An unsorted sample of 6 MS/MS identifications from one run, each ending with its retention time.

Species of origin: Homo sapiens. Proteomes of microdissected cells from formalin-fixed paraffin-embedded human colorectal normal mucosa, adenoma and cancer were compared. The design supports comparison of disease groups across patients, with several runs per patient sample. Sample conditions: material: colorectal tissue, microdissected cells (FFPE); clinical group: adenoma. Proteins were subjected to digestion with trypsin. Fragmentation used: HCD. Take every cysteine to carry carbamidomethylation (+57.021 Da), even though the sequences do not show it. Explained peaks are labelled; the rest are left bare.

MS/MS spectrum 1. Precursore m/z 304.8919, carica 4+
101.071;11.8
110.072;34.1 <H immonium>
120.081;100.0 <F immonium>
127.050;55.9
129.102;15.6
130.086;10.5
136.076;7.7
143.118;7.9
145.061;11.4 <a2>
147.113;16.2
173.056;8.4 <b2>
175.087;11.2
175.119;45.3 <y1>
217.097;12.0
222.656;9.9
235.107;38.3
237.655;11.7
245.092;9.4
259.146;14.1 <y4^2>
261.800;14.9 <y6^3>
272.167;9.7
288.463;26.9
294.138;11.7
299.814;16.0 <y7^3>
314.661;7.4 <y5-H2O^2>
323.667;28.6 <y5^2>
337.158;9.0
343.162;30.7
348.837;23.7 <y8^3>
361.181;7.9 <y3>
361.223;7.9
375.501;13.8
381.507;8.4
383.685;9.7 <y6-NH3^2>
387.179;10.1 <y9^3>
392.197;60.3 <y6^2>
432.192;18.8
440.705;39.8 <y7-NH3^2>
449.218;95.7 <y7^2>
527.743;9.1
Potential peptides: {"GDFNHERGER": "99%"}
tR = 15.9 min

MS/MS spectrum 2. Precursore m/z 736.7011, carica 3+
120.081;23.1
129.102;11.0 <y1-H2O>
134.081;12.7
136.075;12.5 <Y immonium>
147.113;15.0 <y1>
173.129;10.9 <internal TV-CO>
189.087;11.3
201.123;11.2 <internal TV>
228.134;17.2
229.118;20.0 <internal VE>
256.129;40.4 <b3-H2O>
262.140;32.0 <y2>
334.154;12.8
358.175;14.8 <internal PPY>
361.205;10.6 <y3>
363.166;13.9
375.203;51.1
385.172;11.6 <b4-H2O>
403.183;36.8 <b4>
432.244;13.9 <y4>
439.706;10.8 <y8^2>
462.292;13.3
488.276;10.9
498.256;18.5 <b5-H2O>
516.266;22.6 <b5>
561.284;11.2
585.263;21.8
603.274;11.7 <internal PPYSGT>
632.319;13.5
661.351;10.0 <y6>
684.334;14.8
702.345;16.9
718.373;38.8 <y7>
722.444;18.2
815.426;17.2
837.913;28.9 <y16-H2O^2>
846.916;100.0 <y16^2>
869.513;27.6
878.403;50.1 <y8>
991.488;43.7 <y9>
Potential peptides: {"SSVELPPYSGTVLCGTQAVDK": "99%"}
tR = 148.7 min

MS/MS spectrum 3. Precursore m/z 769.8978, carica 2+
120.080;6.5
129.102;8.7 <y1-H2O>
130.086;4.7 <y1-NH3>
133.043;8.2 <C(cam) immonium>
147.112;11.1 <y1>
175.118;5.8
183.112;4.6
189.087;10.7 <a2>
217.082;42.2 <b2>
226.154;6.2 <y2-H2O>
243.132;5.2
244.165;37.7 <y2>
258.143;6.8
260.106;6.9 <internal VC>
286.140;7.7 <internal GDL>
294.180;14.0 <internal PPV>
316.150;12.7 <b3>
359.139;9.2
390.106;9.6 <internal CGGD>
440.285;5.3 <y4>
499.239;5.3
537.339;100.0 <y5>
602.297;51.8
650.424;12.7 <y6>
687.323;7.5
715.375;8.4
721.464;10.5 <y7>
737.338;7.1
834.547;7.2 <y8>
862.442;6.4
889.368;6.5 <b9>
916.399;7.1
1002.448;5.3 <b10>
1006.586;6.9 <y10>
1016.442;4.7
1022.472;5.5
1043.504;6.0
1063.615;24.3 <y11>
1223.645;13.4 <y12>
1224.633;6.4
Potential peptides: {"SEVCGGDLALPPVPK": "99%"}
tR = 127.7 min

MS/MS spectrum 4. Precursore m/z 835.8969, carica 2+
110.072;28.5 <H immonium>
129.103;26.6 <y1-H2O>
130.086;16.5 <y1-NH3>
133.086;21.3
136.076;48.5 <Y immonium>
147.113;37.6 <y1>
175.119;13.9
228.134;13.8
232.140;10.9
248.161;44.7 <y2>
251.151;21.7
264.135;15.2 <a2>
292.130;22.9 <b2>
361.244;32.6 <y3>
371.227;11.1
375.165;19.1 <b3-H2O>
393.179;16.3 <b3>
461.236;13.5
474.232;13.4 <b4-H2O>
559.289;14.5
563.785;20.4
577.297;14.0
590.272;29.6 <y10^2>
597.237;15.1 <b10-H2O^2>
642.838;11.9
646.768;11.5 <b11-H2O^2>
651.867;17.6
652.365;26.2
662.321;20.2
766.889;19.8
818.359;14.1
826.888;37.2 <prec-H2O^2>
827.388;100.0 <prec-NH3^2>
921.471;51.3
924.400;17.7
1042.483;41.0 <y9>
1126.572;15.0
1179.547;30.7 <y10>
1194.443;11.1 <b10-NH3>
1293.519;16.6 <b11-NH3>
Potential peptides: {"QYTVHGDCSYVLTK": "99%"}
tR = 70.8 min

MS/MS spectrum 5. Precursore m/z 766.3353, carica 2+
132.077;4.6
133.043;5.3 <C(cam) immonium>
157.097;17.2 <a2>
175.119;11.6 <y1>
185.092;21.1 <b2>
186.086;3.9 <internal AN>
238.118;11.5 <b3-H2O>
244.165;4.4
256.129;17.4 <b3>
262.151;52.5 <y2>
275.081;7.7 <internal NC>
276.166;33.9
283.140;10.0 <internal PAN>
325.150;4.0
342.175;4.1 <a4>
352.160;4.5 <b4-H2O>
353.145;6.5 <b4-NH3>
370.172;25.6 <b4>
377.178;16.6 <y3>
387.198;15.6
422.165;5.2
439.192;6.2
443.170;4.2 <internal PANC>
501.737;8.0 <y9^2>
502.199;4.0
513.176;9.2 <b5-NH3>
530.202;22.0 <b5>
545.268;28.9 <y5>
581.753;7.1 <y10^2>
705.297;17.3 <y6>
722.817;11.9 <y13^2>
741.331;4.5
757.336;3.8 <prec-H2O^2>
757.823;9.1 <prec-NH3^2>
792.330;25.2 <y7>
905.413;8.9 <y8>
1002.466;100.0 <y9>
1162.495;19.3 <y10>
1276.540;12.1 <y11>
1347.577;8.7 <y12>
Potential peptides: {"SPANCPLSCPAN[Deamidated]SR": "99%"}
tR = 53.0 min

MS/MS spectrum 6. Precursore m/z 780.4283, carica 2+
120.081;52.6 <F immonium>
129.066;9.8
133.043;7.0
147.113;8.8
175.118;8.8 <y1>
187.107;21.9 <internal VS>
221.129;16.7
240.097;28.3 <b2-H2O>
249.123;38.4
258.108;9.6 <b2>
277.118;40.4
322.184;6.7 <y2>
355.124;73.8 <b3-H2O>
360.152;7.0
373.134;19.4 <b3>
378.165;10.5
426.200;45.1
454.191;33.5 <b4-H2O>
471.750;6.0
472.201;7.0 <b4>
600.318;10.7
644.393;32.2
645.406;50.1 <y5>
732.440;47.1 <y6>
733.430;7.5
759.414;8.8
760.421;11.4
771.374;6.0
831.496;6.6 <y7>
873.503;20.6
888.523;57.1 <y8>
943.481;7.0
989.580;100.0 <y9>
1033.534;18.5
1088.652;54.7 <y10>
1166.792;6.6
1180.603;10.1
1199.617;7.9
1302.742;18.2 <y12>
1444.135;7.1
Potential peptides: {"EQDVVTGVSPLLFR": "99%"}
tR = 171.7 min